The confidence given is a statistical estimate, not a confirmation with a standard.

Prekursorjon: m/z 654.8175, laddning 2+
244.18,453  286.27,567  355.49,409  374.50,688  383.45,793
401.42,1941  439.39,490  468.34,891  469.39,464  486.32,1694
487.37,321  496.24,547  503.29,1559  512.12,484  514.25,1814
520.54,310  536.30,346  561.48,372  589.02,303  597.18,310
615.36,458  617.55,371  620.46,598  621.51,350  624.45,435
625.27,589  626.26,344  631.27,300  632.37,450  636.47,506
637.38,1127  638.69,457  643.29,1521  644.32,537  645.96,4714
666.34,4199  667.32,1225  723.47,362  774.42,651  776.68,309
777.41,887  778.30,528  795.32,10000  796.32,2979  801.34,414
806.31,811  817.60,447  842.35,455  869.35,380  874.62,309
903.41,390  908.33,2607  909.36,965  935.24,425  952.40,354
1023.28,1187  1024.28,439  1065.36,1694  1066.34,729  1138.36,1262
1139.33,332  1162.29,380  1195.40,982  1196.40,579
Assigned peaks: y6 at 795.32, prec-H2O++ at 645.96, y5 at 666.34, y6 isotope at 796.32, y7 at 908.33, b4 at 401.42, b5 at 514.25, y4-NH3 or a5 at 486.32, y4 at 503.29, b6 at 643.29, y9 at 1138.36, y5 isotope at 667.32, y8 at 1023.28, y10 at 1195.40, y7 isotope at 909.36, y6-H2O at 777.41, b7 at 806.31, b6-H2O at 625.27, y10 isotope at 1196.40, b3 at 286.27, b5-H2O at 496.24, b6 isotope at 644.32, y8 isotope at 1024.28, b8 at 935.24, y9 isotope at 1139.33
Hits: {"LGDDIEYENLK": "99%"}
Elemental formula: C57H89N13O22
Precursor mass error: -3.1 ppm
Explained intensity: 70%
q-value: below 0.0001
Order taken from the database: N9-K11

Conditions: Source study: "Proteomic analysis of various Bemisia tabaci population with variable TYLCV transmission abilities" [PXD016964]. Biological source: Bemisia tabaci. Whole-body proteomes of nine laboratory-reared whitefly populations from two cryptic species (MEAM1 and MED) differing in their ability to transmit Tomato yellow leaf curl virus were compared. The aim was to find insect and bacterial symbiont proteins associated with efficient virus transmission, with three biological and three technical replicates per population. Sample conditions: material: whole adult insects; medium: cotton seedlings. Digest: trypsin. For these measurements the instrument was LTQ Orbitrap Velos. Fragment tolerance: 0.5 m/z.